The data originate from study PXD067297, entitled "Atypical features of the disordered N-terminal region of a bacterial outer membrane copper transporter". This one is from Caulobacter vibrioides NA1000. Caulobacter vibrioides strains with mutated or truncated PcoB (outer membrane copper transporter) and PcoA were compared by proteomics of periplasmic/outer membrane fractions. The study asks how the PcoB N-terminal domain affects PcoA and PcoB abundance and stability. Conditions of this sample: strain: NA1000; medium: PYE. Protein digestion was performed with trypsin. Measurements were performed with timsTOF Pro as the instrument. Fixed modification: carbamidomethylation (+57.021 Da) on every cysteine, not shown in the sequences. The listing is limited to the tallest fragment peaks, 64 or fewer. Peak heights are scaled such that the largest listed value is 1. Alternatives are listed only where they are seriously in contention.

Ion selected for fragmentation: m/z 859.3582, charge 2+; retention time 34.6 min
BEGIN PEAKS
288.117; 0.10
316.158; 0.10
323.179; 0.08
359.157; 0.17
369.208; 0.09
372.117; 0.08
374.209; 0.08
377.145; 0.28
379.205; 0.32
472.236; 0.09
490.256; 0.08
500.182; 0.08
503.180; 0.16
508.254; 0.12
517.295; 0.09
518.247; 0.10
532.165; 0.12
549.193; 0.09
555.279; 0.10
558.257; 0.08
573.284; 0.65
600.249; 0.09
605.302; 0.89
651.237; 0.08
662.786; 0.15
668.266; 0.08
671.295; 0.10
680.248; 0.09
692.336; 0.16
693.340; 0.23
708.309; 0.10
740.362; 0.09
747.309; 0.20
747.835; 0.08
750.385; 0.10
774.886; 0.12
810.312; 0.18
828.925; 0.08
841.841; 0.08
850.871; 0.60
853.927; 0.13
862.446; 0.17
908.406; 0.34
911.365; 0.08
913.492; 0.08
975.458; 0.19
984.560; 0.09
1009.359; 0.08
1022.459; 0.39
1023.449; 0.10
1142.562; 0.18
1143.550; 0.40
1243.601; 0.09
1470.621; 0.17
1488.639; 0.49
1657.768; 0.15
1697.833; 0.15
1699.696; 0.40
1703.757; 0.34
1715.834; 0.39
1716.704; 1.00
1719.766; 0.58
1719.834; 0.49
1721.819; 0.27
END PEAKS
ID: NDFDGFNTDSPEFGR
Confidence in the match: very strong
Alternatives: none close
Modifications: none; Chemical formula: C74H100N20O28; Precursor mass error: +0.1 ppm; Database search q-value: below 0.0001; Source protein: Vitamin B12 receptor (CCNA_01826, A0A0H3C7I0); Protein positions: 258-272; Observed mass: 1716.702 Da
Annotated peaks: y3 379.205 | y4 508.254 | y5 605.302 | y6 692.336 | y8 908.406 | y9 1022.459 | y12++ 671.295 | y13 1488.639 | b3 377.145 | b5 549.193 | b7 810.312 | b8 911.365 | y12-NH3++ 662.786 | y13-H2O 1470.621 | b5-NH3 532.165 | b9-NH3 1009.359
Another precursor seems to contribute: SEAALTPAFEEPEAPR [z=2] - b3 288.117 | b4 359.157 | b6 573.284 | y11 1243.601